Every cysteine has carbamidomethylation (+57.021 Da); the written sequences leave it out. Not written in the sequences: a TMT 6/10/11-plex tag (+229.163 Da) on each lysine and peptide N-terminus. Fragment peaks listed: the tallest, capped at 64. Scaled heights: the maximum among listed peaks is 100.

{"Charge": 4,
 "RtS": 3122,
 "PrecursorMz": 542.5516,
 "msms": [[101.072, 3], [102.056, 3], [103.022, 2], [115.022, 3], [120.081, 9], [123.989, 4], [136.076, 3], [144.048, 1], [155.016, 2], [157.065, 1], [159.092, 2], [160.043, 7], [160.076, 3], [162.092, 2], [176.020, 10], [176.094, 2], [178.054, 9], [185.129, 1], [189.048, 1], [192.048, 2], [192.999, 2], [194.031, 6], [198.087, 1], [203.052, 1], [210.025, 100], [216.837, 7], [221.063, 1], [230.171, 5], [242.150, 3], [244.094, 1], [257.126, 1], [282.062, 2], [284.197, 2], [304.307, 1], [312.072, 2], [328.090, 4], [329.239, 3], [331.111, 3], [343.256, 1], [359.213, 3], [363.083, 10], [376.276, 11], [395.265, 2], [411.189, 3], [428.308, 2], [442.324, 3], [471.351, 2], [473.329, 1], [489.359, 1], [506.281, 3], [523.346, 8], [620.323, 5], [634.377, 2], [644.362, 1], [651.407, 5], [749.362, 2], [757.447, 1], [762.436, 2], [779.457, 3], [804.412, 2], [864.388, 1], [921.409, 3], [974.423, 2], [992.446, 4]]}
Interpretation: EFNEDGALAVLQQFK
How sure: high
Other contenders: nothing close
Modified residues: only the fixed ones; Chemical formula: C93[13C]8H157N21[15N]2O29; Calculated monoisotopic mass: 2166.1727 Da; Error: +2.1 ppm; Matched intensity: 26%; Protein match: Heterogeneous nuclear ribonucleoprotein Q (Syncrip, M0R735); Location: 67-81; Measured neutral mass: 2166.177 Da
Peak assignments: 101.072 [immonium Q]; 102.056 [immonium E]; 120.081 [immonium F]; 230.171 [whole tag]; 242.150 [internal-GAL]; 244.094 [internal-DGA]; 284.197 [internal-LAV]; 359.213 [b1]; 376.276 [y1]; 506.281 [b2]; 523.346 [y2]; 620.323 [b3]; 634.377 [y3-NH3]; 651.407 [y3]; 749.362 [b4]; 762.436 [y4-NH3]; 779.457 [y4]; 864.388 [b5]; 921.409 [b6]; 974.423 [b7-H2O]; 992.446 [b7]

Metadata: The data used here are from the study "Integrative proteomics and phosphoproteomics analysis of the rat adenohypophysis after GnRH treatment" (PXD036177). Species sampled: Rattus norvegicus. Sample conditions: material: adenohypophysis; multiplexed conditions: negative control and GnRH (gonadorelin) treated. The protein sample was treated with trypsin for digestion. The peptide ions were fragmented by HCD; the mass spectrometer was Q Exactive HF.